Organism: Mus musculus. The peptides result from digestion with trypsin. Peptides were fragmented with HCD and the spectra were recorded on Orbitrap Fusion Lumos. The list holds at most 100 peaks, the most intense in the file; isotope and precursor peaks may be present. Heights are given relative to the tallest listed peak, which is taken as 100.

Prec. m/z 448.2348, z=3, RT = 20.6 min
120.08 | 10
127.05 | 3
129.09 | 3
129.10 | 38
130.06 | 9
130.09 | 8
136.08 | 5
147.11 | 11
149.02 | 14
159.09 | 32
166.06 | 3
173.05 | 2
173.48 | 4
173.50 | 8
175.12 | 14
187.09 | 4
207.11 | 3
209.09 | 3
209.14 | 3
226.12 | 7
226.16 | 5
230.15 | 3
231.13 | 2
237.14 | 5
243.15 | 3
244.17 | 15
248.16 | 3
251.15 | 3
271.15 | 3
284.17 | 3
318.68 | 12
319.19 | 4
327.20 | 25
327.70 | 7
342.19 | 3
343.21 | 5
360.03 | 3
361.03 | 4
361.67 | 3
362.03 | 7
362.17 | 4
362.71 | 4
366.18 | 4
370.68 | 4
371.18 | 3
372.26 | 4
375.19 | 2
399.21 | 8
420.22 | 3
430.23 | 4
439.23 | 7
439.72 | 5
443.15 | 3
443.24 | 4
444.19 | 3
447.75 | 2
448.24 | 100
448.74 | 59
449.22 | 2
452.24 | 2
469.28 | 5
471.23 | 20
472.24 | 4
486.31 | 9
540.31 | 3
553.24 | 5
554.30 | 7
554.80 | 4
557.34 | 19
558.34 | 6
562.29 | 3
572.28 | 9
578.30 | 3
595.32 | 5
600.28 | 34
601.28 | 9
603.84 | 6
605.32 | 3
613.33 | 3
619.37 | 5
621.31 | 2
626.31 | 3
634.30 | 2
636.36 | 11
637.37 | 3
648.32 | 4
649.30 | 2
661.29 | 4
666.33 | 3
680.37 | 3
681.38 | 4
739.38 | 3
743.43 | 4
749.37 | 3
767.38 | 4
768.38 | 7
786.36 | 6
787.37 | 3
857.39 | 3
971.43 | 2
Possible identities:
- NRAEEWANKPK	firm, 99%
PTMs: none | Chemical formula: C58H91N19O18 | Calculated mass: 1341.6789 Da | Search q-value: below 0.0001 | Source protein: Probable E3 ubiquitin-protein ligase IRF2BPL (Irf2bpl, Q8K3X4) | Location: 342-352 | Organism: Mus musculus | Residues whose order the peaks leave open: N1-R2
Interpreted peaks:
y1-H2O: 129.10
y1-NH3: 130.09
y1: 147.11
imm(W): 159.09
y2-H2O: 226.16
y2: 244.17
b2: 271.15
b3: 342.19
y3: 372.26
a4: 443.24
y4-NH3: 469.28
b4: 471.23
b4+i: 472.24
y4: 486.31
y5-NH3: 540.31
y5: 557.34
y5+i: 558.34
a5: 572.28
b5: 600.28
b5+i: 601.28
y6: 743.43
b6: 786.36
b6+i: 787.37
b7: 857.39
b8: 971.43